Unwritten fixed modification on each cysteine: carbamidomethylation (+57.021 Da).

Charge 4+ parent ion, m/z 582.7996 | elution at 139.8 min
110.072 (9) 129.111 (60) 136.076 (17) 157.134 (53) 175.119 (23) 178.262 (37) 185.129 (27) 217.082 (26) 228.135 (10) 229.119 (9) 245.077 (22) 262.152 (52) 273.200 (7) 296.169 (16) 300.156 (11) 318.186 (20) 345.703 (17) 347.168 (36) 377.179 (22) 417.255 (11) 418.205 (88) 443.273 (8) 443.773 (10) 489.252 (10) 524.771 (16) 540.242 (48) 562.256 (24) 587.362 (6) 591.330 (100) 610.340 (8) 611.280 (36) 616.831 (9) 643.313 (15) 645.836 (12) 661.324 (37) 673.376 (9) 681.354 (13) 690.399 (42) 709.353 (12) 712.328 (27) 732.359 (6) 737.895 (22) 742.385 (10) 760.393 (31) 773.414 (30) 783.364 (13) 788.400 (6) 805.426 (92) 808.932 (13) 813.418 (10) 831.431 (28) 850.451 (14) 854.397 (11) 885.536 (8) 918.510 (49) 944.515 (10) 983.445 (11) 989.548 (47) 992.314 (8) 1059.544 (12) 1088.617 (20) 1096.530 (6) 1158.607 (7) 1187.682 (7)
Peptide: ALLNLGHTFGHALEAATAYDSR (99%)
Elemental formula: C103H158N30O32
Monoisotopic mass: 2327.1658 Da
Mass error: +1.5 ppm
Protein match: 3-dehydroquinate synthase (aroB, Q2K3L3)
Position in protein: 251-272
Taxon: Rhizobium etli
Neutral mass: 2327.169 Da
Peaks accounted for:
110.072 (9) [Imm-H] 129.111 (60) [?] 136.076 (17) [Imm-Y] 157.134 (53) [a2] 175.119 (23) [y1] 178.262 (37) [?] 185.129 (27) [b2] 217.082 (26) [?] 228.135 (10) [?] 229.119 (9) [?] 245.077 (22) [?] 262.152 (52) [y2] 273.200 (7) [?] 296.169 (16) [?] 300.156 (11) [?] 318.186 (20) [?] 345.703 (17) [?] 347.168 (36) [?] 377.179 (22) [y3] 417.255 (11) [?] 418.205 (88) [?] 443.273 (8) [?] 443.773 (10) [?] 489.252 (10) [?] 524.771 (16) [?] 540.242 (48) [y4] 562.256 (24) [?] 587.362 (6) [?] 591.330 (100) [?] 610.340 (8) [?] 611.280 (36) [y5] 616.831 (9) [b12^2] 643.313 (15) [?] 645.836 (12) [?] 661.324 (37) [?] 673.376 (9) [b13^2] 681.354 (13) [?] 690.399 (42) [?] 709.353 (12) [?] 712.328 (27) [y6] 732.359 (6) [?] 737.895 (22) [b14^2] 742.385 (10) [?] 760.393 (31) [?] 773.414 (30) [b15^2] 783.364 (13) [y7] 788.400 (6) [?] 805.426 (92) [?] 808.932 (13) [b16^2] 813.418 (10) [?] 831.431 (28) [?] 850.451 (14) [b17-H2O^2] 854.397 (11) [y8] 885.536 (8) [?] 918.510 (49) [?] 944.515 (10) [?] 983.445 (11) [y9] 989.548 (47) [?] 992.314 (8) [?] 1059.544 (12) [?] 1088.617 (20) [?] 1096.530 (6) [y10] 1158.607 (7) [?] 1187.682 (7) [?]

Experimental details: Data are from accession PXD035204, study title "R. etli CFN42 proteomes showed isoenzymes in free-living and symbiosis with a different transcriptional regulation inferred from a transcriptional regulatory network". The sample comes from Rhizobium etli CFN 42. Comparative proteomics of Rhizobium etli CFN42 grown free-living for 6 h in ammonium-succinate minimal medium versus bacteroids isolated from Phaseolus vulgaris nodules at 18 days post-inoculation. Protein profiles were used to identify condition-specific isoenzymes and to infer transcriptional regulatory networks for each state. Conditions of this sample: strain: CFN42; material: free-living cells; setting: free-living culture; time: 6 h growth; medium: minimal medium with ammonium chloride and succinate. Protein cleavage by trypsin. Fragmentation: HCD; instrument: LTQ.